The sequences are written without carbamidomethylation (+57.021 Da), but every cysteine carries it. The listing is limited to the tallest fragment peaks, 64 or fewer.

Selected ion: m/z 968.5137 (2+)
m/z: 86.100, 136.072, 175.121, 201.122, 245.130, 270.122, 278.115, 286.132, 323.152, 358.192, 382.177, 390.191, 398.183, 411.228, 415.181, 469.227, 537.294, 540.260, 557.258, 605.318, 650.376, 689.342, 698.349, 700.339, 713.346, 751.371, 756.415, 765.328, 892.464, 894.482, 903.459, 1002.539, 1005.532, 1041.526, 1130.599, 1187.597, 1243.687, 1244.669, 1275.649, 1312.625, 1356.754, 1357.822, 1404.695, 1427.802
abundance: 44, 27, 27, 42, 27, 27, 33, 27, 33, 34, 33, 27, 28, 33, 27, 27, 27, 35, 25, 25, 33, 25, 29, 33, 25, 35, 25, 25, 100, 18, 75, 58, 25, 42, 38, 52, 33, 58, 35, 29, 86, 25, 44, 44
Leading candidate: AGPGPEALLQVWAAESALR, strong
PTMs: none
Error: -4.4 ppm
Protein: RCC1 domain-containing protein 1 (RCCD1, A6NED2)
Position in protein: 88-106
Observed mass: 1935.013 Da
Stretches of unproven order: A1-E6, W12-L18
Explained peaks: y1 (175.12), int PEAL (411.23), y8 (903.46), y9 (1002.54), y10 (1130.60), y11 (1243.69), y12 (1356.75), y13 (1427.80)

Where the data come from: The sample under study is from Homo sapiens. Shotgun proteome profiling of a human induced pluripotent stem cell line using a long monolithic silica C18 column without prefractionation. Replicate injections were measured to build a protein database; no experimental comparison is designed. Proteolytic enzyme: trypsin. Mass spectrometer used: TripleTOF 5600.